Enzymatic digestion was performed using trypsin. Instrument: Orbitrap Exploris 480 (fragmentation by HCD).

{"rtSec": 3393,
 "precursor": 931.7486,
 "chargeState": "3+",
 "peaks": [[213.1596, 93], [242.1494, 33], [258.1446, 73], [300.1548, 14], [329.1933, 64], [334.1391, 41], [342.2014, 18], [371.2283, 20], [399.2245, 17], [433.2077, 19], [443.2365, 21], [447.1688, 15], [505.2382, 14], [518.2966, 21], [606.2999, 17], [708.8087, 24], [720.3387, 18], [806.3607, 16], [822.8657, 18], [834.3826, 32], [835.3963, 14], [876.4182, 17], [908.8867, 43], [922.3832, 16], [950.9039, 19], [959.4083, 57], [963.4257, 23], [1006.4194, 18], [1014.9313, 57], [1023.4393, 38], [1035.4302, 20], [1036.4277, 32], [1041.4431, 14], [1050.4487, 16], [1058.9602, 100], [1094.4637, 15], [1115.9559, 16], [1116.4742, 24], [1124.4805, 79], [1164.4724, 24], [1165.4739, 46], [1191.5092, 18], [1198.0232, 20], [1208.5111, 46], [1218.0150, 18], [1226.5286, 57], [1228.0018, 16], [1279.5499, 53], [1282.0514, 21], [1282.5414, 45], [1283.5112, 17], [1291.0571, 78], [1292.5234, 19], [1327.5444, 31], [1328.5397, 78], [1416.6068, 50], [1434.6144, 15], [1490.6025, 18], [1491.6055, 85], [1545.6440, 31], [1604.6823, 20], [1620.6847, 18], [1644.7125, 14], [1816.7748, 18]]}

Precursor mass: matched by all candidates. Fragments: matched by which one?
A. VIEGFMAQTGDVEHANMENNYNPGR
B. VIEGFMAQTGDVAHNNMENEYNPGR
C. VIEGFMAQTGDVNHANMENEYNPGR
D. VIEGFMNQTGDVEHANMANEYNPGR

Pick A, VIEGFMAQTGDVEHANMENNYNPGR. Totals of matched b and y ions: 27 for A, 20 for B, 20 for C and 12 for D.

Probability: 99%
Identified fragments:
| m/z | ion |
|---|---|
| 213.1596 | b2 |
| 300.1548 | internal IEG |
| 329.1933 | y3 |
| 334.1391 | internal EGF |
| 342.2014 | b3 |
| 371.2283 | a4 |
| 399.2245 | b4 |
| 443.2365 | y4 |
| 606.2999 | y5 |
| 708.8087 | y12^2 |
| 720.3387 | y6 |
| 822.8657 | y14^2 |
| 834.3826 | y7 |
| 876.4182 | b8 |
| 908.8867 | y16^2 |
| 950.9039 | y17-NH3^2 |
| 959.4083 | y17^2 |
| 963.4257 | y8 |
| 1014.9313 | y18-NH3^2 |
| 1023.4393 | y18^2 |
| 1050.4487 | y19-NH3^2 |
| 1058.9602 | y19^2 |
| 1094.4637 | y9 |
| 1115.9559 | y20-NH3^2 |
| 1124.4805 | y20^2 |
| 1198.0232 | y21^2 |
| 1208.5111 | y10 |
| 1218.0150 | y22-NH3^2 |
| 1226.5286 | y22^2 |
| 1279.5499 | y11 |
| 1282.0514 | y23-H2O^2 |
| 1282.5414 | y23-NH3^2 |
| 1291.0571 | y23^2 |
| 1416.6068 | y12 |
| 1545.6440 | y13 |
| 1644.7125 | y14 |
| 1816.7748 | y16 |